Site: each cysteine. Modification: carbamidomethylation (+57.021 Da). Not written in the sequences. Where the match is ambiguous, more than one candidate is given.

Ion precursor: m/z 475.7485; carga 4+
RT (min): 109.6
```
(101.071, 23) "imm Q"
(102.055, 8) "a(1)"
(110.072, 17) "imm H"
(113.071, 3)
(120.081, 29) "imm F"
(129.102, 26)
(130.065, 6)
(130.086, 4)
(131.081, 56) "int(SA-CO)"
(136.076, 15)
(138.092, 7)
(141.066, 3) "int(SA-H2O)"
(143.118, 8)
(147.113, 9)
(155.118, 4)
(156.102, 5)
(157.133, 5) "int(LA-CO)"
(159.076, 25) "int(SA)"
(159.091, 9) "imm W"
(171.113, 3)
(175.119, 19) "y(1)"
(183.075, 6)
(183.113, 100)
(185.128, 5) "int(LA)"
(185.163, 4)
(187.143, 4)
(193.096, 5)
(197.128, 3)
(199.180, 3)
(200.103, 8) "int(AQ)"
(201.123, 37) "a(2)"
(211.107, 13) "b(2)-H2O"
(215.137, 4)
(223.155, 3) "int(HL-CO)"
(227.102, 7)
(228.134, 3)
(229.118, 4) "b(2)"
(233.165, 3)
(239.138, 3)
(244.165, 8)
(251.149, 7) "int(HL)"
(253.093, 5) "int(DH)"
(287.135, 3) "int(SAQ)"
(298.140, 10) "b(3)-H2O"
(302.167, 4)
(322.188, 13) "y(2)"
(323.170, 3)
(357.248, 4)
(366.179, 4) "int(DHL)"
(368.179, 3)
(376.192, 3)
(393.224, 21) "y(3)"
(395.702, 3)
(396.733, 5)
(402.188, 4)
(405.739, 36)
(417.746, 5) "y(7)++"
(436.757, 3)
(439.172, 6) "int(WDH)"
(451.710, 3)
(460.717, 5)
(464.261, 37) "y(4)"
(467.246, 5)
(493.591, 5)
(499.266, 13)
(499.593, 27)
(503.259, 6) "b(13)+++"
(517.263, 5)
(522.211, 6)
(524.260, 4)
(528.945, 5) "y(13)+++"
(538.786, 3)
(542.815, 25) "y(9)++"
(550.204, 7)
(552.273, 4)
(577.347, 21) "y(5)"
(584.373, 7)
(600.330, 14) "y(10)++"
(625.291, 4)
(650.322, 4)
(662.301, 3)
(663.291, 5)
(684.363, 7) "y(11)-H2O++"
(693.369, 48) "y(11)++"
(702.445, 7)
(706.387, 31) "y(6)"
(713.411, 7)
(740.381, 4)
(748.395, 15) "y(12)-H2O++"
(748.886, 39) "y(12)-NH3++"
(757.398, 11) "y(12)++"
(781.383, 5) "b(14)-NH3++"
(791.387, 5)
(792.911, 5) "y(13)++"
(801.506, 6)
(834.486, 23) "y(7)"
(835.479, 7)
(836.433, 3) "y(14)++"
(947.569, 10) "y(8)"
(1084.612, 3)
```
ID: EVSAQWDHLKELAAFR
Match confidence: 99%
Not ruled out: none
Modified residues: none; Chemical formula: C86H130N24O25; Theoretical neutral mass: 1898.9639 Da; Error: +0.5 ppm; Cleavages seen: 14 of 15; Source protein: Spectrin beta chain, erythrocytic (Sptb, P15508); Position in protein: 712-727; Protein's organism: Mus musculus

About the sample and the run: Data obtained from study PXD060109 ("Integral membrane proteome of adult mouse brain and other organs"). Origin (species): Mus musculus. Experimental condition: genotype: wild type; material: lung; extract: integral membrane fraction (carbonate-extracted); time: adult. The proteins underwent trypsin digestion.